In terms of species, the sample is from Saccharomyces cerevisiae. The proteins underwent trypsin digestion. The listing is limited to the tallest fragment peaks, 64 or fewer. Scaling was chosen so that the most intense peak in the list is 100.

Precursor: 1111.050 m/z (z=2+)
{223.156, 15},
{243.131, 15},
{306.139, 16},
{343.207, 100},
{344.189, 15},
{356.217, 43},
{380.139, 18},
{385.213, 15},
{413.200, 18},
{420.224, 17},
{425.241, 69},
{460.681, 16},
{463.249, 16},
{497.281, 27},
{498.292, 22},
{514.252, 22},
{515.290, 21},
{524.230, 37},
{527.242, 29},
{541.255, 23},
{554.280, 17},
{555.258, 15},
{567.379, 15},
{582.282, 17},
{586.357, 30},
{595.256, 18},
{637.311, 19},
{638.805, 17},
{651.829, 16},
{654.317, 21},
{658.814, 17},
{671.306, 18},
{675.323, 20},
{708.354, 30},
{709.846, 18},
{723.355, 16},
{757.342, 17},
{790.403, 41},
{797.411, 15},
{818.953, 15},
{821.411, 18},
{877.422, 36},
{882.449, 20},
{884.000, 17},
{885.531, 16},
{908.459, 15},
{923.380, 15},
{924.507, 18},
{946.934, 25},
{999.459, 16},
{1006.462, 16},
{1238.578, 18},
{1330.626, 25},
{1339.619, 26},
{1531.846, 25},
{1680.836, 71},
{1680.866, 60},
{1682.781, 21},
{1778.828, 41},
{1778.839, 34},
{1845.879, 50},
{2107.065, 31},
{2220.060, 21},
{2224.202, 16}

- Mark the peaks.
  343.207 → y3 +PAR
524.230 → y4 +T(ph)
595.256 → y5 +A
708.354 → y6 +L
908.459 → y8 +SL
1238.578 → y11 +ESN
1339.619 → y12 +T
1778.828 → y16
243.131 → b2 +EL
356.217 → b3 +I
882.449 → b8
497.281 → y5-H3PO4
1680.866 → y16-H3PO4
425.241 → b4-H2O
637.311 → b6-NH3
1680.836 → b16-NH3

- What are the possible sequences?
  ELISPNLDTESNSLLAT(ph)PAR [99%]

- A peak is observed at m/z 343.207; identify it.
  For m/z 343.207, the assignment is y3: the last 3 residues (PAR), charge 1+.

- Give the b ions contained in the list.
  b2, b3 and b8.

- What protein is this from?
  Protein SRL3 (SRL3, P36167), residues 24 to 43.